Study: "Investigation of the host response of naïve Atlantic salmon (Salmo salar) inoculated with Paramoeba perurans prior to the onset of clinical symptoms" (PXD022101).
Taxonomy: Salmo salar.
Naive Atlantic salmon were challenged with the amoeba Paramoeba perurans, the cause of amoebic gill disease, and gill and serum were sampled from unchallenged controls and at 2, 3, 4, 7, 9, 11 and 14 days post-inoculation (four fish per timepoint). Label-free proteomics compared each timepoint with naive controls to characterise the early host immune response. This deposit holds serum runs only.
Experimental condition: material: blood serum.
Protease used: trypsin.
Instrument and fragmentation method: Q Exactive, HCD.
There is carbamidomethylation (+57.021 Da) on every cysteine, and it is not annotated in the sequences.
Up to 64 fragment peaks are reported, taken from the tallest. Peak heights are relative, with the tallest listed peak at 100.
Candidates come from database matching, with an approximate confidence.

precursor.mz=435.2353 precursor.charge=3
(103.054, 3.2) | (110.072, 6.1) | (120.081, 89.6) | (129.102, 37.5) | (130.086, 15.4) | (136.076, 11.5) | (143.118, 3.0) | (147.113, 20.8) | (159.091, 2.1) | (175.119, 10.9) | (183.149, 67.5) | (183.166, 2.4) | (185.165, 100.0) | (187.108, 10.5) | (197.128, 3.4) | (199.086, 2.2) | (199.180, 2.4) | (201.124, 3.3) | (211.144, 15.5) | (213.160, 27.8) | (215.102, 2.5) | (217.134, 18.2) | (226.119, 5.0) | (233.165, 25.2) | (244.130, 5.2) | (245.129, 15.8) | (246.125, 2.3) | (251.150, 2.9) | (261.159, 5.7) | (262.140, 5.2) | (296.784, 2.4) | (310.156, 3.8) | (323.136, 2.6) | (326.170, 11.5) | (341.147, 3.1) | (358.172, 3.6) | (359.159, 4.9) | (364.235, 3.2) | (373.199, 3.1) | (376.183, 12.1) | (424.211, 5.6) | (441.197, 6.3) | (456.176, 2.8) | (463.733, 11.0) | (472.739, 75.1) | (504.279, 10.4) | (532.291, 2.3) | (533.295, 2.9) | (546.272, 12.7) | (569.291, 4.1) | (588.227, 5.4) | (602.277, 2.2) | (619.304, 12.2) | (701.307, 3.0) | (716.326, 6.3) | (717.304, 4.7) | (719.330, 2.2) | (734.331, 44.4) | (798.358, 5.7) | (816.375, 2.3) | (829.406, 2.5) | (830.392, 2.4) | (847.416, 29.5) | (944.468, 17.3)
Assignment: VLFPIDDKNDK (prob. 99%)
Modified residues: none | Monoisotopic mass: 1302.6820 Da | Error: +1.6 ppm | Explained intensity: 86% | Backbone bonds with an ion: 9 of 10 | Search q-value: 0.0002 | Precursor neutral mass: 1302.684 Da
Marked peaks: 120.081 -> immonium F, 129.102 -> y1-H2O+, 130.086 -> y1-NH3+, 147.113 -> y1+, 183.149 -> internal-PI-CO, 185.165 -> a2+, 211.144 -> internal-PI, 213.160 -> b2+, 217.134 -> internal-FP-CO, 233.165 -> internal-LF-CO, 244.130 -> y2-H2O+, 245.129 -> internal-FP, 261.159 -> internal-LF, 262.140 -> y2+, 310.156 -> y5++, 326.170 -> internal-PID, 358.172 -> y3-H2O+, 359.159 -> y3-NH3+, 376.183 -> y3+, 424.211 -> y7++, 441.197 -> internal-PIDD, 463.733 -> y8-H2O++, 472.739 -> y8++, 504.279 -> y4+, 546.272 -> y9++, 569.291 -> internal-PIDDK, 602.277 -> y5-NH3+, 619.304 -> y5+, 716.326 -> y6-H2O+, 717.304 -> y6-NH3+, 734.331 -> y6+, 829.406 -> y7-H2O+, 830.392 -> y7-NH3+, 847.416 -> y7+, 944.468 -> y8+